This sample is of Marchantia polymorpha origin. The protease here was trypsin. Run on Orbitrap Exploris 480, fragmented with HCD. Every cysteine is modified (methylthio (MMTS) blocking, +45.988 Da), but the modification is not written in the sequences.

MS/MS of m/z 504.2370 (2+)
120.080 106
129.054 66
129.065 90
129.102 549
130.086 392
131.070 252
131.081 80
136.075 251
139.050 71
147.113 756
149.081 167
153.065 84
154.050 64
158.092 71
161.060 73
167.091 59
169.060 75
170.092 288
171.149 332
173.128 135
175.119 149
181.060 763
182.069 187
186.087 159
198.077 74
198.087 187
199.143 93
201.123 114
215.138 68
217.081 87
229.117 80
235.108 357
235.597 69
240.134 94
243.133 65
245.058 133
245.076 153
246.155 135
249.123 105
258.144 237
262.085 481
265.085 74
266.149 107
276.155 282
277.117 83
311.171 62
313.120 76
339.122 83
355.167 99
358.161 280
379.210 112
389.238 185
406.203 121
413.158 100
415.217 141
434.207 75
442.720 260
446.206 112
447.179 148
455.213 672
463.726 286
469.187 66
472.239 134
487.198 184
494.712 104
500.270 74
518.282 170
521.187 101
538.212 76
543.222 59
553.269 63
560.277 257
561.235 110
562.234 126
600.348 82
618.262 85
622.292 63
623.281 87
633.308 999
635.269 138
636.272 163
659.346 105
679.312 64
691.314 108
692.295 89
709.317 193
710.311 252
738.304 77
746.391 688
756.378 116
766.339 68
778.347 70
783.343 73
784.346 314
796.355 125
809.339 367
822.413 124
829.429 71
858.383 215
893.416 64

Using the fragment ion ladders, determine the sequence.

In neutral form, the 2+ precursor at m/z 504.2370 has a mass of 1006.459 Da.

y series from the C-terminal end, starting value H2O + H+ (19.018):
y1 147.113: +128.095 = K
y2 276.155: +129.042 = E
y3 389.238: +113.083 = L/I
y4 518.282: +129.044 = E
y5 633.308: +115.026 = D
y6 746.391: +113.083 = L/I
Beyond the last y ion, up to the whole peptide (MH+): 261.08 = a gap (could be M(+15.99) + N, in either order)

The steps fix <261.08>LDELEK, where a mass stands for residues that they leave open. L = Leu or Ile.

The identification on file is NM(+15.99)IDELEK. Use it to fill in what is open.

261.08 = NM(+15.99) (calculated 261.078)
The whole peptide comes to 1006.464 Da, against 1006.459 measured.

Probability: 99%
Annotation:
633.308 → y5
147.113 → y1
746.391 → y6
129.102 → y1-H2O
262.085 → b2
130.086 → y1-NH3
276.155 → y2
358.161 → internal IDE
258.144 → y2-H2O
198.087 → b2-CH4SO
389.238 → y3
518.282 → y4
472.239 → p-CH4SO^2
245.058 → b2-NH3
500.270 → y4-H2O
829.429 → y7-CH4SO
311.171 → b3-CH4SO